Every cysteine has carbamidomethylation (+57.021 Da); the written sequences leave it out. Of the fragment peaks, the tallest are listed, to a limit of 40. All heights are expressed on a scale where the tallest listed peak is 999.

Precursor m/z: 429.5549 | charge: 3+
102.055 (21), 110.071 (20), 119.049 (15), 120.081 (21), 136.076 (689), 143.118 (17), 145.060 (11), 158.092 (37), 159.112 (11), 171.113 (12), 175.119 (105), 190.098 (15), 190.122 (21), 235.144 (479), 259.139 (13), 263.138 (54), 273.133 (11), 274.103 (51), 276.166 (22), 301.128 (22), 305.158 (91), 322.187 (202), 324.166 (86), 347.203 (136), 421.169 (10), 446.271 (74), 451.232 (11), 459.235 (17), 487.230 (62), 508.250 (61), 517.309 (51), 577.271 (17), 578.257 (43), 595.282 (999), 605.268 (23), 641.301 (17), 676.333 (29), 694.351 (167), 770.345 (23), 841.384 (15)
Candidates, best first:
1. SVHYPGEAVATR [secure, 99%]
Mods: none | Molecular formula: C56H87N17O18 | Calculated mass: 1285.6415 Da | Mass error: +1.1 ppm | Intensity explained: 37% | Cleavages seen: 8 of 11 | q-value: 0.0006 | Observed mass: 1285.643 Da
Fragment matches: 175.119: y1, 276.166: y2, 347.203: y3, 446.271: y4, 517.309: y5, 324.166: b3, 487.230: b4, 641.301: b6, 770.345: b7, 841.384: b8, 158.092: y1-NH3, 259.139: y2-NH3, 159.112: a2, 459.235: a4, 102.055: Imm-E, 110.071: Imm-H, 136.076: Imm-Y
Probable second peptide in the scan: YVSGEFR/2 at m/z 429.21, with 263.138: b2, 322.187: y2, 451.232: y3, 508.250: y4, 595.282: y5, 694.351: y6

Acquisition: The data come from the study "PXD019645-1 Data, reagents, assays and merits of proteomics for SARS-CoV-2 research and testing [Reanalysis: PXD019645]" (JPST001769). Digestion was done with trypsin. Which instrument? Orbitrap Fusion Lumos.